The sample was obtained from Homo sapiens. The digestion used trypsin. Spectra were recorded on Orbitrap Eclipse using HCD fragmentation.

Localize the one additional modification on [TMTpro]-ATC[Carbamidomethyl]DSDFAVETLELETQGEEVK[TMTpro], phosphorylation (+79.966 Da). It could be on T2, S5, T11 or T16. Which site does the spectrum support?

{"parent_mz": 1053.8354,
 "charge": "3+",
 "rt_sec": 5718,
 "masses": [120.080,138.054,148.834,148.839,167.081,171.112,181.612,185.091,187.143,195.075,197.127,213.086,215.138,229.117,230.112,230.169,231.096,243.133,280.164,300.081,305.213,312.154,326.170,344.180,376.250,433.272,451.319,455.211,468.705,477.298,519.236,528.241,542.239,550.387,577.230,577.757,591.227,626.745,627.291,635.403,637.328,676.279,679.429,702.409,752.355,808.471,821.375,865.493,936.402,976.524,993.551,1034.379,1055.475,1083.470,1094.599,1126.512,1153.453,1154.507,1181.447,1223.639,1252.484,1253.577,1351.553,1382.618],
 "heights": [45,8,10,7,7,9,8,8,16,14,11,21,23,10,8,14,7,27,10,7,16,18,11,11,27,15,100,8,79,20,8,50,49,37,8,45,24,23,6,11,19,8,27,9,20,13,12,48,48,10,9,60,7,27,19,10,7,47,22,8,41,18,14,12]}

The assignment to S5 agrees with b2+ at 477.298, b3+ at 637.328 and b4+ at 752.355, while the assignment to T2 does not. b6+ at 1034.379, b7+ at 1181.447 and b8+ at 1252.484: consistent with S5, not with T11. The assignment to S5 agrees with b6+ at 1034.379, b7+ at 1181.447 and b8+ at 1252.484, while the assignment to T16 does not. The modification lies on S5, hence [TMTpro]-ATC[Carbamidomethyl]DS[Phospho]DFAVETLELETQGEEVK[TMTpro].

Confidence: secure
Fragment assignments: 120.080 imm. F, 171.112 int(AV), 187.143 int(TL-CO), 197.127 int(TL-H2O), 213.086 int(ET-H2O), 215.138 int(TL), 229.117 int(VE), 230.112 int(TQ), 231.096 int(ET), 243.133 int(LE), 305.213 cleaved tag, 326.170 int(ETL-H2O), 344.180 int(ETL), 376.250 b1+, 451.319 y1+, 477.298 b2+, 550.387 y2+, 637.328 b3+, 679.429 y3+, 752.355 b4+, 808.471 y4+, 821.375 b5-H3PO4+, 865.493 y5+, 936.402 b6-H3PO4+, 976.524 y6-NH3+, 993.551 y6+, 1034.379 b6+, 1083.470 b7-H3PO4+, 1094.599 y7+, 1153.453 a7+, 1154.507 b8-H3PO4+, 1181.447 b7+, 1223.639 y8+, 1252.484 b8+, 1253.577 b9-H3PO4+, 1351.553 b9+, 1382.618 b10-H3PO4+